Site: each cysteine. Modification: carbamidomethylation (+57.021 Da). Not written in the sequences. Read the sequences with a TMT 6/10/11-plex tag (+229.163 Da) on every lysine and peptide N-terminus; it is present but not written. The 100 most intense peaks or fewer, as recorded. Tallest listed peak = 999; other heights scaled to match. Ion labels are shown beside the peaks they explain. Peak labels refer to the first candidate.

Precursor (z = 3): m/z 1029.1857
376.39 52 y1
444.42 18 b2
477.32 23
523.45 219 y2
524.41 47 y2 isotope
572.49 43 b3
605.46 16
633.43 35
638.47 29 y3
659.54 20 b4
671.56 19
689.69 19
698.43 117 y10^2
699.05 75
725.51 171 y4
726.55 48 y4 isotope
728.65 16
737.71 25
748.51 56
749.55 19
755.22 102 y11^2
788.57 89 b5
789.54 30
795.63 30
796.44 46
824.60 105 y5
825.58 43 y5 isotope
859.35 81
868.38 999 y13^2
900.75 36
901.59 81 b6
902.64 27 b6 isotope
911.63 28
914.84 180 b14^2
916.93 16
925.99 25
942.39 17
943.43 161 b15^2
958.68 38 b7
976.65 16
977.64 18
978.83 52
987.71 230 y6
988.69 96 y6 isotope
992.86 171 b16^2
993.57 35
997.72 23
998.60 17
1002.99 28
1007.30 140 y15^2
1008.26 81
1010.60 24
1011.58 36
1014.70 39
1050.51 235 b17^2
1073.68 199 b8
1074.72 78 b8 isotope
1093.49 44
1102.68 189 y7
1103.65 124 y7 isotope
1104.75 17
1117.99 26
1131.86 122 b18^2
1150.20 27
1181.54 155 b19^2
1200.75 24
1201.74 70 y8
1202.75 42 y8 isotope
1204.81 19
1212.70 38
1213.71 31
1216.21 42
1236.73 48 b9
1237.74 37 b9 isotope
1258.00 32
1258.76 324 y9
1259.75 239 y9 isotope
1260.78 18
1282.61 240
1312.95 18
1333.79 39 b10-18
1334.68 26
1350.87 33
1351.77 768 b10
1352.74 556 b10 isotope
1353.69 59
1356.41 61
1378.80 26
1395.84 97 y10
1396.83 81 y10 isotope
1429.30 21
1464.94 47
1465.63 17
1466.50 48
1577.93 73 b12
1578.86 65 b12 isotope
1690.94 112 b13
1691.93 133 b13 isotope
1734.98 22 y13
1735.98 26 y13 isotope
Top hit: TIQSELGDYDPELHGVDYVSDFK 99%
PTMs: only the fixed ones; Theoretical neutral mass: 3084.5334 Da; Mass error: +0.6 ppm; Protein's organism: Homo sapiens; Termini: one end was not made by the enzyme

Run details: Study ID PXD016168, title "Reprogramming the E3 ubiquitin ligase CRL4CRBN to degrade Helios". The origin of the sample is Homo sapiens. The sample: run type: fraction series; strain: Jurkat; material: cells; health: T-cell acute lymphoblastic leukemia cell line; time: 4 hours; tmt channels: vehicle (DMSO) x3, ALV1 1 µM, ALV2 1 µM; fraction: 17. The proteins underwent trypsin digestion. Instrument used: Orbitrap Fusion Lumos. Fragmentation used: CID. Fragment tolerance: 0.5 m/z.